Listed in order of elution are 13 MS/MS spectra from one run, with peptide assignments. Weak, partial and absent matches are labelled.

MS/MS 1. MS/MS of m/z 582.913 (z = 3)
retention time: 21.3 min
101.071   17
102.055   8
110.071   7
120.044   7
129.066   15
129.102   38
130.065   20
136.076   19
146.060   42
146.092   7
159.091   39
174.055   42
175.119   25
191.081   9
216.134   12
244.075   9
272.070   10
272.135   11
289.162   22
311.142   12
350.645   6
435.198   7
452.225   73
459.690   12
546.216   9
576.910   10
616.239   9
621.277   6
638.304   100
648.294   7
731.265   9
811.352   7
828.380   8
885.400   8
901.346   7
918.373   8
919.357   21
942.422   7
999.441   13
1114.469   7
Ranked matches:
1. QC[+57.0215]SKEDGGGW[+3.9949]WYNR (prob. 90%)
Theoretical neutral mass: 1745.7216 Da
Source protein: Fibrinogen beta chain (Fgb, Q8K0E8)
Residues the ladder does not order: Q1-E5
What each peak is: 101.07: a1+; 102.06: immonium E; 136.08: immonium Y; 159.09: immonium W; 175.12: y1+; 216.13: internal-SK; 272.07: b2-NH3+; 272.14: y2-NH3+; 289.16: y2+; 311.14: y4-NH3++; 435.20: y3-NH3+; 452.23: y3+; 546.22: b10-H2O++; 576.91: precursor-H2O+++; 616.24: b5-NH3+; 621.28: y4-NH3+; 638.30: y4+; 731.27: b6-NH3+; 811.35: y5-NH3+; 828.38: y5+; 885.40: y6+; 901.35: b9-H2O+; 919.36: b9+; 942.42: y7+; 999.44: y8+; 1114.47: y9+

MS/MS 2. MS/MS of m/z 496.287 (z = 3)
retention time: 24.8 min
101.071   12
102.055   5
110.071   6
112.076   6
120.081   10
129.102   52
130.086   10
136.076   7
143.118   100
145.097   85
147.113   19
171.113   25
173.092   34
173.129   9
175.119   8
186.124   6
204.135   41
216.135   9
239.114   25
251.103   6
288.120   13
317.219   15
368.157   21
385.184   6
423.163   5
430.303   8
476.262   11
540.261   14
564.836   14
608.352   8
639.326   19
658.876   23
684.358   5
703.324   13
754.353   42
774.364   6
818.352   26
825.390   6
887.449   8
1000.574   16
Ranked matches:
1. AVTSKGDK[+27.9949]ELLIGK (prob. 80%)
What each peak is: 102.06: immonium E; 129.10: y1-H2O+; 130.09: y1-NH3+; 143.12: a2+; 147.11: y1+; 171.11: b2+; 186.12: y2-H2O+; 204.14: y2+; 317.22: y3+; 430.30: y4+; 564.84: y10++; 608.35: y11++; 658.88: y12++; 1000.57: y9+

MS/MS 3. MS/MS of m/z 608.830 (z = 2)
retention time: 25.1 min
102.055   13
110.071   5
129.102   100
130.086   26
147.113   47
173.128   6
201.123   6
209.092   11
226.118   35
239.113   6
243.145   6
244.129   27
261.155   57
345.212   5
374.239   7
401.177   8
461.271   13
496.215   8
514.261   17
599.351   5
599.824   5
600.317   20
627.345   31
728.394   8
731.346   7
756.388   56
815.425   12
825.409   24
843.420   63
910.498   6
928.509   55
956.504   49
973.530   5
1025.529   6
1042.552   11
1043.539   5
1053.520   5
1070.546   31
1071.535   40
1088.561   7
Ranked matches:
1. RS[+27.9949]ELLESLNK (prob. 75%)
2. [+27.9949]-RSELLESLNK (prob. 10%)
Source protein: Pregnancy zone protein (Pzp, Q61838)
What each peak is (top candidate): 102.06: immonium E; 129.10: y1-H2O+; 130.09: y1-NH3+; 147.11: y1+; 173.13: internal-SL-CO; 201.12: internal-SL; 243.15: y2-H2O+; 244.13: y2-NH3+; 261.16: y2+; 374.24: y3+; 401.18: b3+; 461.27: y4+; 514.26: b4+; 599.35: a5+; 599.82: precursor-H2O++; 600.32: precursor-NH3++; 627.35: b5+; 728.39: a6+; 756.39: b6+; 815.43: a7+; 825.41: b7-H2O+; 843.42: b7+; 928.51: a8+; 956.50: b8+; 1042.55: a9+; 1053.52: b9-NH3+; 1070.55: b9+

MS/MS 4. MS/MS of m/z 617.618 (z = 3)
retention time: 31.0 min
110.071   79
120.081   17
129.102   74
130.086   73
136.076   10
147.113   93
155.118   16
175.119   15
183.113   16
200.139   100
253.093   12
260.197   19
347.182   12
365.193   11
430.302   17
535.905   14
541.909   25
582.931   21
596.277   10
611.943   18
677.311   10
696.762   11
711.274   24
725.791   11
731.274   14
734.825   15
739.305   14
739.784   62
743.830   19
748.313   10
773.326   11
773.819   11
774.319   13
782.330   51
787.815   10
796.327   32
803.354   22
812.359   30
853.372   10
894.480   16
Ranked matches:
1. NIHDQSMTNINDGLLK with a calcium ion in place of two protons (+37.947 Da); the site is not settled (prob. 40%)
What each peak is: 110.07: immonium H; 129.10: y1-H2O+; 130.09: y1-NH3+; 147.11: y1+; 200.14: a2+; 253.09: internal-HD; 260.20: y2+; 347.18: b3-H2O+; 365.19: b3+; 430.30: y4+; 541.91: y14+++; 611.94: precursor-NH3+++; 711.27: b12++; 731.27: b13-NH3++; 734.83: y13-H2O++; 739.78: b13++; 743.83: y13++; 787.82: b14-NH3++; 796.33: b14++; 803.35: y14-H2O++; 812.36: y14++

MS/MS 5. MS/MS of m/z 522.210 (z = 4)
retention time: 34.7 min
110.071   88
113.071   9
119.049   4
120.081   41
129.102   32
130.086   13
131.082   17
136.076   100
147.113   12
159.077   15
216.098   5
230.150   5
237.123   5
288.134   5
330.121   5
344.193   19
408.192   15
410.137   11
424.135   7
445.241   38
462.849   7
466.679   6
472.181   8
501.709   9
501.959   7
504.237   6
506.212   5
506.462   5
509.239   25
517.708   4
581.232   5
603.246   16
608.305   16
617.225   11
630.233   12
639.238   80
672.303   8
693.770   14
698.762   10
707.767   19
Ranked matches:
1. GTFDVEC[+57.0215]LTTDHYTGGM[+15.9949]K with a calcium ion in place of two protons (+37.947 Da) (unlocalised) (prob. 40%)
What each peak is: 110.07: immonium H; 120.08: immonium F; 129.10: y1-H2O+; 130.09: y1-NH3+; 131.08: a2+; 136.08: immonium Y; 147.11: y1+; 159.08: b2+; 216.10: internal-TGG; 230.15: y2-CH4SO+; 288.13: b3-H2O+; 344.19: y4-CH4SO+; 408.19: y4+; 445.24: y5-CH4SO+; 506.21: precursor-CH4SO++++; 506.46: precursor-CH4SO++++ isotope; 509.24: y5+; 517.71: precursor-H2O++++; 608.31: y6-CH4SO+; 672.30: y6+; 698.76: b12-H2O++; 707.77: b12++

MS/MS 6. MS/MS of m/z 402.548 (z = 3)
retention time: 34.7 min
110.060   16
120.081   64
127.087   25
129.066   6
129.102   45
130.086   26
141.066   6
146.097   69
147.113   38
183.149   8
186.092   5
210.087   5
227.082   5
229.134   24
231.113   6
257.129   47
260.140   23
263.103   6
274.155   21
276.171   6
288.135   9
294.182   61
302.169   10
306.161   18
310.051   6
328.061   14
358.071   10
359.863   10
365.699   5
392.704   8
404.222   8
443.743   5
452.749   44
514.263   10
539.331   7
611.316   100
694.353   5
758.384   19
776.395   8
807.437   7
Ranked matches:
1. [+26.0157]-QFPIREDFK (prob. 85%)
Theoretical neutral mass: 1204.6241 Da
Source protein: Heparin cofactor 2 (Serpind1, P49182)
Residues the ladder does not order: Q1-F2, R5-D7
What each peak is: 120.08: immonium F; 127.09: a1+; 129.10: y1-H2O+; 130.09: y1-NH3+; 147.11: y1+; 274.16: a2+; 276.17: y2-H2O+; 294.18: y2+; 302.17: y7+++; 404.22: y6++; 443.74: y7-H2O++; 452.75: y7++; 514.26: internal-IRED; 611.32: internal-PIRED; 694.35: y5+; 758.38: internal-PIREDF; 807.44: y6+

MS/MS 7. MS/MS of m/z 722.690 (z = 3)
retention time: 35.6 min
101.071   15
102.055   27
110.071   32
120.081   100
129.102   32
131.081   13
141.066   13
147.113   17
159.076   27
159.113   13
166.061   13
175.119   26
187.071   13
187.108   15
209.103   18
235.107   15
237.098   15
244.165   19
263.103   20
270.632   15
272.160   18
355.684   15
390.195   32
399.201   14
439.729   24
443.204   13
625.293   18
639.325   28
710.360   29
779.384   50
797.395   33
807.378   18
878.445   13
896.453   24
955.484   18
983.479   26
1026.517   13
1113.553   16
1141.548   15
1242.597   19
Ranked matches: not identified

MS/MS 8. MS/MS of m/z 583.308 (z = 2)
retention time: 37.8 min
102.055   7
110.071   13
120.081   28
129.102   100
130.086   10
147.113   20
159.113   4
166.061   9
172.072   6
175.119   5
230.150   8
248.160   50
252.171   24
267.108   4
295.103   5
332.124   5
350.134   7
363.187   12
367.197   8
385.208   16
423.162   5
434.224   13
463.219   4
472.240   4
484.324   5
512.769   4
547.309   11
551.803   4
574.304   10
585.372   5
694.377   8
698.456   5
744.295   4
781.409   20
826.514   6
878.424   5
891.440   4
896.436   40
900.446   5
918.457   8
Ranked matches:
1. [+27.9949]-LKDSFLADTK (prob. 90%)
Theoretical neutral mass: 1164.6027 Da
Residues the ladder does not order: none
What each peak is: 120.08: immonium F; 129.10: y1-H2O+; 130.09: y1-NH3+; 147.11: y1+; 230.15: y2-H2O+; 248.16: y2+; 252.17: b2-H2O+; 332.12: internal-DSF-H2O; 350.13: internal-DSF; 363.19: y3+; 367.20: b3-H2O+; 385.21: b3+; 434.22: y4+; 463.22: internal-DSFL; 472.24: b4+; 512.77: y9++; 547.31: y5+; 574.30: precursor-H2O++; 694.38: y6+; 781.41: y7+; 878.42: y8-H2O+; 896.44: y8+; 900.45: b8-H2O+; 918.46: b8+

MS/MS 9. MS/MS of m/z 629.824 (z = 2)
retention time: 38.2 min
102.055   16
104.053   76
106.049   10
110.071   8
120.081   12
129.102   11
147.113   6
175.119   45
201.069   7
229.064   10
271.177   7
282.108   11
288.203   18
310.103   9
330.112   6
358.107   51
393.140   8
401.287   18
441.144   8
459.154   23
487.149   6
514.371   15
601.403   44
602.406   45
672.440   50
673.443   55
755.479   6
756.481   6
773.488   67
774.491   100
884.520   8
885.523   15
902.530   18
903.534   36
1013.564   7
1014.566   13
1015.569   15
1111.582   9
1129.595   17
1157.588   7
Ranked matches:
1. MNE[-18.0106]ETASLLLR (prob. 85%)
Theoretical neutral mass: 1257.6387 Da
Residues the ladder does not order: M1-N2
What each peak is: 102.06: immonium E; 104.05: immonium M; 175.12: y1+; 229.06: b2-NH3+; 271.18: y2-NH3+; 288.20: y2+; 401.29: y3+; 514.37: y4+; 601.40: y5+; 672.44: y6+; 755.48: y7-H2O+; 773.49: y7+; 884.52: y8-H2O+; 902.53: y8+; 1013.56: y9+

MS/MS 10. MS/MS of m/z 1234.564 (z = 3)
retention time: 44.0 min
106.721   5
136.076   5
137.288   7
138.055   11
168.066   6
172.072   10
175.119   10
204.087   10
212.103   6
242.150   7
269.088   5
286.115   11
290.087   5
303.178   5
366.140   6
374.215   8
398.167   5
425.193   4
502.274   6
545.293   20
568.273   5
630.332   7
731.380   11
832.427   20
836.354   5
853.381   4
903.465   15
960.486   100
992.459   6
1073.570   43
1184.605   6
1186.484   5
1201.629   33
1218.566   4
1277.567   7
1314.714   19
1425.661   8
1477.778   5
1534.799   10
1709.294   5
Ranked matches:
1. NGNPNGEGLPHW[+3.9949]PEYDEQEGYLQIGATTQQAQR (prob. 85%)
Theoretical neutral mass: 3700.6778 Da
Source protein: Carboxylesterase 1C (Ces1c, P23953)
Residues the ladder does not order: N1-G2, P4-L9, P10-W12, P13-E19
What each peak is: 136.08: immonium Y; 172.07: b2+; 175.12: y1+; 212.10: internal-NP; 242.15: internal-LQ; 269.09: b3-NH3+; 286.12: b3+; 303.18: y2+; 366.14: b4-NH3+; 374.22: y3+; 398.17: internal-PNGE; 425.19: internal-PHW[+3.9949]; 502.27: y4+; 568.27: internal-PNGEGL; 630.33: y5+; 731.38: y6+; 832.43: y7+; 836.35: b9-NH3+; 853.38: b9+; 903.47: y8+; 960.49: y9+; 1073.57: y10+; 1184.61: y11-NH3+; 1201.63: y11+; 1277.57: b12+; 1314.71: y12+; 1477.78: y13+; 1534.80: y14+

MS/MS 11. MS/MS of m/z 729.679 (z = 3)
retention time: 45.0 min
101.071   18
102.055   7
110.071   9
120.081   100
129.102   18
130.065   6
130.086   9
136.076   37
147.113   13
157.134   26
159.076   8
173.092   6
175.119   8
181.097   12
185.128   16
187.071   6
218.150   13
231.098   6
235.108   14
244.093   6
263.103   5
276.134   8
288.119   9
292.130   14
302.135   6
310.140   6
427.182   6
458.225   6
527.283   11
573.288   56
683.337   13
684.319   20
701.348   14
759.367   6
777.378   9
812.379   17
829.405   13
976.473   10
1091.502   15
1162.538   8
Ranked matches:
1. ALYQTEAFTADFQQPT[+27.9949]EAK (prob. 85%)
Theoretical neutral mass: 2186.0168 Da
Source protein: Serine protease inhibitor A3K (Serpina3k, P07759)
Residues the ladder does not order: A1-L2, Y3-A7, F8-T9, P15-E17
What each peak is: 101.07: immonium Q; 102.06: immonium E; 120.08: immonium F; 129.10: y1-H2O+; 130.09: y1-NH3+; 136.08: immonium Y; 147.11: y1+; 157.13: a2+; 159.08: internal-AD-CO; 173.09: internal-TA; 185.13: b2+; 187.07: internal-AD; 218.15: y2+; 231.10: internal-TE; 235.11: internal-DF-CO; 263.10: internal-DF; 276.13: internal-FQ; 288.12: internal-TAD; 292.13: internal-YQ; 302.14: internal-TEA; 427.18: internal-PT[+27.9949]EA; 458.23: y4-H2O+; 573.29: y5+; 683.34: y6-H2O+; 684.32: y6-NH3+; 701.35: y6+; 759.37: b7-H2O+; 777.38: b7+; 812.38: y7-NH3+; 829.41: y7+; 976.47: y8+; 1091.50: y9+; 1162.54: y10+

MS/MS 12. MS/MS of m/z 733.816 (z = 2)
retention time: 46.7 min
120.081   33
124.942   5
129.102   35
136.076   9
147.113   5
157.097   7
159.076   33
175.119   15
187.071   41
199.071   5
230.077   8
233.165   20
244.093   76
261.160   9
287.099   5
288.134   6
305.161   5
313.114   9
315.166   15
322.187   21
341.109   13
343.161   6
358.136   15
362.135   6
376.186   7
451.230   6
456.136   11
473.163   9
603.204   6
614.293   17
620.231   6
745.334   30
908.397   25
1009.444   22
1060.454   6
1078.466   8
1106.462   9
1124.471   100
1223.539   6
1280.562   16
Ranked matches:
1. DAGVS[+27.9949]TYMYEFR (prob. 90%)
Theoretical neutral mass: 1465.6184 Da
Residues the ladder does not order: D1-A2
What each peak is: 120.08: immonium F; 129.10: internal-GV-CO; 136.08: immonium Y; 157.10: internal-GV; 159.08: a2+; 175.12: y1+; 187.07: b2+; 244.09: b3+; 305.16: y2-NH3+; 315.17: a4+; 322.19: y2+; 343.16: b4+; 451.23: y3+; 614.29: y4+; 745.33: y5+; 908.40: y6+; 1009.44: y7+; 1106.46: y8-H2O+; 1124.47: y8+; 1223.54: y9+; 1280.56: y10+

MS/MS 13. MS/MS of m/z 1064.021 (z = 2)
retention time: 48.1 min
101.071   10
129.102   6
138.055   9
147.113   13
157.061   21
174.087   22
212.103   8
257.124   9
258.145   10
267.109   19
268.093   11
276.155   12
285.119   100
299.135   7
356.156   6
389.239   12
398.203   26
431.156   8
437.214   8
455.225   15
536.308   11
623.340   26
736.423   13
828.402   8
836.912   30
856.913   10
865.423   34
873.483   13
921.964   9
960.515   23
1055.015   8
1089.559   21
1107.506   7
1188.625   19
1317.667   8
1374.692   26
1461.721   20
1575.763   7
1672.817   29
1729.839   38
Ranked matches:
1. [+27.9949]-QQLGPNSGEVESHLSFLEK (prob. 80%)
What each peak is: 101.07: immonium Q; 129.10: y1-H2O+; 147.11: y1+; 157.06: b1+; 212.10: internal-PN; 257.12: a2+; 258.15: y2-H2O+; 267.11: b2-H2O+; 268.09: b2-NH3+; 276.16: y2+; 285.12: b2+; 299.14: internal-PNS; 356.16: internal-GPNS; 389.24: y3+; 398.20: b3+; 437.21: b4-H2O+; 455.23: b4+; 536.31: y4+; 623.34: y5+; 736.42: y6+; 828.40: y15-NH3++; 836.91: y15++; 856.91: y16-NH3++; 865.42: y16++; 873.48: y7+; 921.96: y17++; 960.52: y8+; 1055.02: precursor-H2O++; 1089.56: y9+; 1188.63: y10+; 1317.67: y11+; 1374.69: y12+; 1461.72: y13+; 1575.76: y14+; 1672.82: y15+; 1729.84: y16+

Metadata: Taxonomy: Mus musculus. Recorded for this sample: material: blood plasma. The enzyme used for digestion was trypsin. Fragmentation type: HCD.